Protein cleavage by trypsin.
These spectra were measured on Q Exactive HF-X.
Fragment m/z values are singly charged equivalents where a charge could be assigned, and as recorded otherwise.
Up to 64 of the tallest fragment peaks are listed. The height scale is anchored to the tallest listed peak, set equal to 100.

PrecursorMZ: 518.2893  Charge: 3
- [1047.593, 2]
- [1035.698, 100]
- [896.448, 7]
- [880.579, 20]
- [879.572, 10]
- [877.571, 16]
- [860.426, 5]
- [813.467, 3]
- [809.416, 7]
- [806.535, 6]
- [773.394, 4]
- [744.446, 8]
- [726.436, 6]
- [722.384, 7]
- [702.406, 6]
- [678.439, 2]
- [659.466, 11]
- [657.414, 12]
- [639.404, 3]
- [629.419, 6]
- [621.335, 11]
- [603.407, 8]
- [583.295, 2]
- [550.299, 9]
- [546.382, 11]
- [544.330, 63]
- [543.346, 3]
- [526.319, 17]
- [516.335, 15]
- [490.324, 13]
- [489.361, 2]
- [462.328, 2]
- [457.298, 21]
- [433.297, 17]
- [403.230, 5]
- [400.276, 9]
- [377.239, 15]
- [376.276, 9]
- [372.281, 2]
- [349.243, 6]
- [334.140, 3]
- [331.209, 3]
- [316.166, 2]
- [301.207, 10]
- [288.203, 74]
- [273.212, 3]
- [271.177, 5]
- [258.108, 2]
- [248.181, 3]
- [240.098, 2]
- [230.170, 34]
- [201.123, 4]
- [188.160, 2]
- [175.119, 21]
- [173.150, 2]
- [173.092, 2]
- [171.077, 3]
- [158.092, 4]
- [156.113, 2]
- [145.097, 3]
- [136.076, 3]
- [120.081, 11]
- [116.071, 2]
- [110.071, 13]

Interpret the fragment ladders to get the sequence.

Precursor m/z = 518.2893, charge = 3+, neutral mass = 1551.846 Da.

y series, reading in from the C-terminus, initial value water plus a proton (19.018):
y1 175.119: +156.101 = R
y2 288.203: +113.084 = L/I
y3 403.230: +115.027 = D
y4 550.299: +147.069 = F
y5 621.335: +71.036 = A
y6 722.384: +101.049 = T
y7 809.416: +87.032 = S
y8 896.448: +87.032 = S
Step from the last y ion to MH+: 656.41 = an open gap

b ladder, starting at 1.007 for a proton, read from the N-terminus:
b1 301.207: +300.200 = A with the terminal +229.16
b2 400.276: +99.069 = V
b3 457.298: +57.022 = G
b4 544.330: +87.032 = S
b5 657.414: +113.084 = L/I
b6 744.446: +87.032 = S

The sequence assigned to this spectrum is (tmt)-AVGSISSTAFDIR, and its computed mass is 1551.846 Da. Caveat: nothing in these steps tells L from I.

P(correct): 99%
Marked peaks: imm. F at 120.08, internal TA-CO at 145.10, y1-NH3 at 158.09, internal TA at 173.09, y1 at 175.12, internal SI at 201.12, cleaved tag at 230.17, y2-NH3 at 271.18, a1 at 273.21, y2 at 288.20, b1 at 301.21, internal AFD at 334.14, a2 at 372.28, b2 at 400.28, y3 at 403.23, b3 at 457.30, a4 at 516.34, b4-H2O at 526.32, b4 at 544.33, y4 at 550.30, y5 at 621.34, a5 at 629.42, b5-H2O at 639.40, b5 at 657.41, y6 at 722.38, b6-H2O at 726.44, b6 at 744.45, y7 at 809.42, b7-H2O at 813.47, y8 at 896.45